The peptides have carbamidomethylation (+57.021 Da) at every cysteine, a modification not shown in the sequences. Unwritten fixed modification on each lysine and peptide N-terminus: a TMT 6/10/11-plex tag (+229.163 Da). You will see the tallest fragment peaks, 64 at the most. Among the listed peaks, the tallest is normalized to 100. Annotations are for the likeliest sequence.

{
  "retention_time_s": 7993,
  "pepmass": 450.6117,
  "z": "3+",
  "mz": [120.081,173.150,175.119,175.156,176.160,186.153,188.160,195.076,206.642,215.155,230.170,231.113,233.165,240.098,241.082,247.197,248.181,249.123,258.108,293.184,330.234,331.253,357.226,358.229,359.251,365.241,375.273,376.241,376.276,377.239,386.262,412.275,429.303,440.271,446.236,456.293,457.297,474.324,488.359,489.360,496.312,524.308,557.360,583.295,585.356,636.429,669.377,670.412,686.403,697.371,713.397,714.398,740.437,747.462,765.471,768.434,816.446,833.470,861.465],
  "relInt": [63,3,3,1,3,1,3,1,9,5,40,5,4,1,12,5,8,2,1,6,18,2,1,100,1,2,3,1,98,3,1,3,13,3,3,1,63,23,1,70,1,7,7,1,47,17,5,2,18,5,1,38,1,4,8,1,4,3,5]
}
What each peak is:
ion	m/z
b1	358.229
y1	376.276
y2	489.360
b2	457.297
Imm-F	120.081
b3	585.356
intact tag	230.170
b4	714.398
a1	330.234
a4	686.403
y3	636.429
a2	429.303
y4	765.471
a3	557.360
b4-17	697.371
b5	861.465
y4-18	747.462
b2-17	440.271
a5	833.470
y1-17	359.251
internal QE	258.108
internal QE-18	240.098
Suggested sequence: QVQEFLK (confidence 99%)
Theoretical neutral mass: 1348.8120 Da; Error: +0.9 ppm; Explained intensity: 82%; Protein: Protein disulfide-isomerase A4 (PDIA4, P13667); Position in protein: 295-301; Organism: Homo sapiens; Precursor neutral mass: 1348.813 Da; Stretches of unproven order: none

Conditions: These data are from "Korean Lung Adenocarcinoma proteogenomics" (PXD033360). Biological source: Homo sapiens. Sample conditions: material: lung tissue; clinical group: never-smoker lung adenocarcinoma without EGFR or ALK alteration; extract: tryptic peptides, high-pH reversed-phase fraction, global proteome; fraction: 4. enzyme=trypsin. MS instrument: Q Exactive | fragmentation: HCD.